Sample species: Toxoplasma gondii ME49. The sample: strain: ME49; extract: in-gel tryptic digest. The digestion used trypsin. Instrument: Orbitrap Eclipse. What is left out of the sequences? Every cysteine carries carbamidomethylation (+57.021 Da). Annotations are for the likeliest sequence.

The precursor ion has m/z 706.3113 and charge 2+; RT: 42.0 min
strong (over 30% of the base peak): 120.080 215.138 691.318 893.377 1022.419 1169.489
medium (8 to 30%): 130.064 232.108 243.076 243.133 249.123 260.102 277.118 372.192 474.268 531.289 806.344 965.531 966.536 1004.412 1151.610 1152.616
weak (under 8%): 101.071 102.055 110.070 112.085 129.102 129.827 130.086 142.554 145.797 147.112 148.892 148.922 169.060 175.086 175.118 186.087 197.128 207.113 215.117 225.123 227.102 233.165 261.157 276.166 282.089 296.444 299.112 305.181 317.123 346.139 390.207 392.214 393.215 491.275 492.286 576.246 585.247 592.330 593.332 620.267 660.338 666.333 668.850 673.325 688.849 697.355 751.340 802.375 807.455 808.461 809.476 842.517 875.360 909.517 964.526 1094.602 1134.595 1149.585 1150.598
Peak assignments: y1+ (175.118), y2+ (276.166), y4+ (474.268), y5+ (531.289), y6+ (691.318), y7+ (806.344), y8+ (893.377), y9+ (1022.419), y10+ (1169.489), y10++ (585.247), b2+ (243.133), y8-H2O+ (875.360), y9-H2O+ (1004.412), y10-H2O++ (576.246), b2-H2O+ (225.123), b3-H2O+ (372.192), a1+ (102.055), a2+ (215.138), int(LF-CO) (233.165), int(FE-CO) (249.123), int(LF) (261.157), int(FE) (277.118), R-NH3 immonium (112.085), F immonium (120.080)
First choice: ELFESDCGPTTR (almost certain)
PTMs: only the fixed ones
Chemical formula: C58H90N16O23S
Monoisotopic mass: 1410.6085 Da
Precursor error: -0.4 ppm
Explained intensity: 61%
Bonds covered: 9 of 11
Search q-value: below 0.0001
Protein: RNA recognition motif-containing protein (TGME49_291930, A0A125YWS3)
Position in protein: 462-473
Order not shown by the fragments: E1-L2, P9-T10